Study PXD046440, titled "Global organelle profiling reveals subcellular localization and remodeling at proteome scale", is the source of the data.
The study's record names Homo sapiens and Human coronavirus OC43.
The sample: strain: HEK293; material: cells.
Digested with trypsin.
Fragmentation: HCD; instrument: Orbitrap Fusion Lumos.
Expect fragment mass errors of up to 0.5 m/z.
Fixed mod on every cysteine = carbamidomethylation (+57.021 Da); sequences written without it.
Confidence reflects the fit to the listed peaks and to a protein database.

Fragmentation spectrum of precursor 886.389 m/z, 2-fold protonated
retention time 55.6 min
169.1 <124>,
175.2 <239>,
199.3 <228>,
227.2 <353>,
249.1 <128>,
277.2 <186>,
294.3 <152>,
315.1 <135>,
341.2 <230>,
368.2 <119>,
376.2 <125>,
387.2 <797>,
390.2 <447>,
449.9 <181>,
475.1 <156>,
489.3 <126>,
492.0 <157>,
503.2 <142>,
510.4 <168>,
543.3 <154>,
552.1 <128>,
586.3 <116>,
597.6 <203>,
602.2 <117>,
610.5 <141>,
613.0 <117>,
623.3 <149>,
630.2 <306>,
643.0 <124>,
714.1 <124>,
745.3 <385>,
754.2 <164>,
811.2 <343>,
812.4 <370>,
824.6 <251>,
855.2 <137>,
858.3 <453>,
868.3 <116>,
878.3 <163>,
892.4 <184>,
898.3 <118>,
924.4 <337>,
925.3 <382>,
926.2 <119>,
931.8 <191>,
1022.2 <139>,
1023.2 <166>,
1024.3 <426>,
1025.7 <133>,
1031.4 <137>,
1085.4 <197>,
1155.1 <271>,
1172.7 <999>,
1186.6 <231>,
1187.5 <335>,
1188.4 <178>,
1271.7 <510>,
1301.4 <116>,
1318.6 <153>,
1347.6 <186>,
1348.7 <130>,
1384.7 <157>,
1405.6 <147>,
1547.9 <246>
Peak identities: y2 +FK at 294.3 | y4 +EE at 552.1 | y5 +A at 623.3 | y6 +M at 754.2 | y7 +G at 811.2 | y8 +L at 924.4 | y10 +YV at 1186.6 | b3 +YGM[Oxidation] at 368.2 | b5 +SM at 586.3
Best match: YGM[Oxidation]SMYVLGMAEEFK [70%]; YGMSM[Oxidation]YVLGMAEEFK [20%]
Species: Homo sapiens
Measured neutral mass: 1770.763 Da